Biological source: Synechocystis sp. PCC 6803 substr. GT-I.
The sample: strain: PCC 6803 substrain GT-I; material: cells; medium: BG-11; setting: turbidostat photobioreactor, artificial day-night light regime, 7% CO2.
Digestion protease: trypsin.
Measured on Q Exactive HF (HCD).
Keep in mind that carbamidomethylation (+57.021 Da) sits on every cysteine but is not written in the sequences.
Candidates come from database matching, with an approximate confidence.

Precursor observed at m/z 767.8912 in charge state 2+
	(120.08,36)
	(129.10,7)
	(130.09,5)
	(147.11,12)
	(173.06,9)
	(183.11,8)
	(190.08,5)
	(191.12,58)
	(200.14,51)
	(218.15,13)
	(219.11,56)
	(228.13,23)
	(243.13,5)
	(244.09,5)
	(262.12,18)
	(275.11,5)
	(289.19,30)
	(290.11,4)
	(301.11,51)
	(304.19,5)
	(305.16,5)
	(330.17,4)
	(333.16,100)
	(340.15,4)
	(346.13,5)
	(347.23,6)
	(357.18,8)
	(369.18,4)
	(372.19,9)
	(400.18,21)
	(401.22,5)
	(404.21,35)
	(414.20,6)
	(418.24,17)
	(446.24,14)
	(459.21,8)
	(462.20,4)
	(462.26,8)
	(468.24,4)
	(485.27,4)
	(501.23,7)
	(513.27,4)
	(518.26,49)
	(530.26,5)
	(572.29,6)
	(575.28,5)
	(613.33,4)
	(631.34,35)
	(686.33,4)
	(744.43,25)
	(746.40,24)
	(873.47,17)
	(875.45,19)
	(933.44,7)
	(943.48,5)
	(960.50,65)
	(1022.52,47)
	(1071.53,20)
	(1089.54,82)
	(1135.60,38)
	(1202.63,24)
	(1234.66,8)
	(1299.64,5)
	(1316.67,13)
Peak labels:
147.11: y1 +K
347.23: y3 +SL
462.26: y4 +D
746.40: y7 +GNI
875.45: y8 +E
1022.52: y9 +F
1135.60: y10 +L
1234.66: y11 +V
173.06: b2 +GD
301.11: b3 +Q
400.18: b4 +V
513.27: b5 +L
129.10: y1-H2O
130.09: y1-NH3
372.19: a4
485.27: a5
414.20: int(EGNI)
120.08: Imm-F
Top candidate: GDQVLFEGNIDSLK, 0.99
PTMs: none
Elemental formula: C67H107N17O24
Theoretical neutral mass: 1533.7675 Da
Precursor error: +0.2 ppm
Share of listed intensity explained: 26%
Backbone bonds with an ion: 9 of 13
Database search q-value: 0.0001
Organism: Synechocystis sp.
Neutral mass: 1533.768 Da
Residues whose order the peaks leave open: G1-D2, G8-I10, S12-L13
Probable co-eluting peptide: AFNIESEIINNAAK (2+, m/z 767.40): y2 218.15, b2 219.11, y3 289.19, b3 333.16, b4 446.24, b5 575.28